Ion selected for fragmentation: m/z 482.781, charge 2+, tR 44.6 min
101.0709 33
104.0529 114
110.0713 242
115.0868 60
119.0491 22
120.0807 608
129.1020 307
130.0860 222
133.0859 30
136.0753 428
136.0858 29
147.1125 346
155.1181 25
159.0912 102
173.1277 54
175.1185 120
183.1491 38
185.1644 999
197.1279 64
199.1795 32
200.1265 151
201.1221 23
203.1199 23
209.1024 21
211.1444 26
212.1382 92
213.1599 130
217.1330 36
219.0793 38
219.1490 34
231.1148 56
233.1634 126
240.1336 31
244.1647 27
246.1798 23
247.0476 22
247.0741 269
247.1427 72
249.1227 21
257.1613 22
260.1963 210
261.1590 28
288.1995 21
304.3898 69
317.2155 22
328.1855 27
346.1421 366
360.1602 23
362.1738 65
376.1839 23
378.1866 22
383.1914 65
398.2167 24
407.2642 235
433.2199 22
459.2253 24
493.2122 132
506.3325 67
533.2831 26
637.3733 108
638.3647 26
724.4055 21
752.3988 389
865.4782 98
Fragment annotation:
m/z 147.1125: y1 +K
m/z 260.1963: y2 +L
m/z 407.2642: y3 +F
m/z 506.3325: y4 +V
m/z 637.3733: y5 +M
m/z 752.3988: y6 +D
m/z 865.4782: y7 +I
m/z 213.1599: b2 +VI
m/z 328.1855: b3 +D
m/z 459.2253: b4 +M
m/z 129.1020: y1-H2O
m/z 130.0860: y1-NH3
m/z 185.1644: a2
m/z 203.1199: int(MV-CO)
m/z 219.0793: int(DM-CO)
m/z 219.1490: int(VF-CO)
m/z 231.1148: int(MV)
m/z 233.1634: int(FL-CO)
m/z 247.0741: int(DM)
m/z 247.1427: int(VF)
m/z 261.1590: int(FL)
m/z 346.1421: int(DMV)
m/z 360.1602: int(IDM)
m/z 378.1866: int(MVF)
m/z 493.2122: int(DMVF)
m/z 104.0529: imm(M)
m/z 120.0807: imm(F)
Interpretation: VIDMVFLK
Confidence: possible
Other candidates: VLDMVFLK (possible)
Neutral mass: 963.547 Da

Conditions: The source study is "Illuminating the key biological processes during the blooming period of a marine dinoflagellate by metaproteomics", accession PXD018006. The sample is from Prorocentrum donghaiense. Sample conditions: material: cells (field phytoplankton); setting: coastal sea, dinoflagellate bloom area; extract: tryptic peptides, high-pH reversed-phase fraction. The sample was digested using trypsin. MS/MS on Q Exactive HF, fragmentation by HCD.